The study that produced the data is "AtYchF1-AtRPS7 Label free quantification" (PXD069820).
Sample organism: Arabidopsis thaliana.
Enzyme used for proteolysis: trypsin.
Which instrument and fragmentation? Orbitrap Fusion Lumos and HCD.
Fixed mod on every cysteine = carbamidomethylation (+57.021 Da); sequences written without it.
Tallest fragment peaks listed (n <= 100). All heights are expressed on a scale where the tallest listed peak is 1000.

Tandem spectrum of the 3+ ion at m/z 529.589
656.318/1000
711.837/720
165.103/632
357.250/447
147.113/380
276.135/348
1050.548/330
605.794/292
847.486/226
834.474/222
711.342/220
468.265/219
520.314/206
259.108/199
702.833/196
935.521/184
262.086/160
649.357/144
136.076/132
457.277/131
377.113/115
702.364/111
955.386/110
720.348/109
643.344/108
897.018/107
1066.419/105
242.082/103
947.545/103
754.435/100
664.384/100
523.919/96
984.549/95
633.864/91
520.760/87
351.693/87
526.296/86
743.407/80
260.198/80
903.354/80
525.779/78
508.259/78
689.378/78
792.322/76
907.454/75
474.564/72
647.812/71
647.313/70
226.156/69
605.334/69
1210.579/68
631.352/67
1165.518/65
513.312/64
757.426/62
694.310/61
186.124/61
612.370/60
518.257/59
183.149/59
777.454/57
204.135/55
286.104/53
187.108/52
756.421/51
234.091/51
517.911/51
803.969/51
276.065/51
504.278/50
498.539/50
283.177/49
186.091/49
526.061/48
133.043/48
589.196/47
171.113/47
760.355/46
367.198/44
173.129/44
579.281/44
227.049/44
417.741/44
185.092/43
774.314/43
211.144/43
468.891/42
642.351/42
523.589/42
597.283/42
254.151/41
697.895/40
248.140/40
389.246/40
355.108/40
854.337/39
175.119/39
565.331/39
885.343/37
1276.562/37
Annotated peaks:
147.113 → y1 +K
260.198 → y2 +L
357.250 → y3 +P
520.314 → y4 +Y
649.357 → y5 +E
777.454 → y6 +K
834.474 → y7 +G
417.741 → y7(2+)
935.521 → y8 +T
468.265 → y8(2+)
1050.548 → y9 +D
525.779 → y9(2+)
1210.579 → y10 +C
605.794 → y10(2+)
656.318 → y11(2+) +T
720.348 → y12(2+) +Q
276.135 → b2 +FQ
631.352 → y5-H2O
597.283 → y10-NH3(2+)
647.313 → y11-H2O(2+)
711.342 → y12-H2O(2+)
711.837 → y12-NH3(2+)
259.108 → b2-NH3
248.140 → a2
523.589 → parent-H2O(3+)
523.919 → parent-NH3(3+)
183.149 → internal PL-CO
186.124 → internal GK
211.144 → internal PL
234.091 → internal TC-CO
262.086 → internal TC
276.065 → internal CD
377.113 → internal TCD
133.043 → imm. C(cam)
136.076 → imm. Y
647.812 → y11-H2O(2+) iso1
Best hit: FQTCDTGKEYPLK, probability 99%
Mods: only the fixed ones; Stretches of unproven order: none